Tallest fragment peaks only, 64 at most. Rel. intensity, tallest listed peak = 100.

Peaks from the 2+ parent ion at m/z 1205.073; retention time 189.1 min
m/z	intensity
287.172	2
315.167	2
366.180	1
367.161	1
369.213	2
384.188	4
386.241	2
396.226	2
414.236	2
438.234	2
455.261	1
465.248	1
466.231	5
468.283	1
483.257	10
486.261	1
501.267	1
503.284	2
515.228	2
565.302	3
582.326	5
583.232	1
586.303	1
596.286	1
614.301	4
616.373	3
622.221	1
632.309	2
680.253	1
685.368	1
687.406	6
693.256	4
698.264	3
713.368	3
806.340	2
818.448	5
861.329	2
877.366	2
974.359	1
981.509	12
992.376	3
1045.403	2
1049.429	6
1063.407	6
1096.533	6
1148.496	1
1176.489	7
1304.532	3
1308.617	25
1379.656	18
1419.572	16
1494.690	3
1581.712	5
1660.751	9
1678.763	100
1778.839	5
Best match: GTGVVMSVPSDAPDDYMALQDIK (strong, 95%)
Modifications: none; Elemental formula: C103H165N25O37S2; Calculated mass: 2408.1240 Da; Cleavages seen: 14 of 22; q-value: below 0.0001
Fragment matches:
| m/z | ion |
|---|---|
| 287.172 | a4 |
| 315.167 | b4 |
| 386.241 | a5 |
| 396.226 | b5-H2O |
| 414.236 | b5 |
| 486.261 | y4-NH3 |
| 503.284 | y4 |
| 614.301 | b7-H2O |
| 616.373 | y5 |
| 622.221 | internal PDDYM |
| 632.309 | b7 |
| 687.406 | y6 |
| 693.256 | internal PDDYMA |
| 713.368 | b8-H2O |
| 818.448 | y7 |
| 981.509 | y8 |
| 1096.533 | y9 |
| 1308.617 | y11 |
| 1379.656 | y12 |
| 1494.690 | y13 |
| 1581.712 | y14 |
| 1660.751 | y15-H2O |
| 1678.763 | y15 |

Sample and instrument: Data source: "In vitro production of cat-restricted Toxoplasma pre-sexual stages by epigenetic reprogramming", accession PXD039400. Species in the dataset: Homo sapiens and Toxoplasma gondii RH. Recorded for this sample: strain: RH AP2XII-1 mAID / AP2XI-2 mAID; material: infected human foreskin fibroblast cells; genotype: AP2XII-1 and AP2XI-2 conditional double knockdown (auxin-inducible degron); treatment: indole-3-acetic acid (AP2 depletion); time: 48 h; medium: DMEM with 10% fetal bovine serum. Digestion of the proteins employed trypsin. The measurements were made on Q Exactive HF.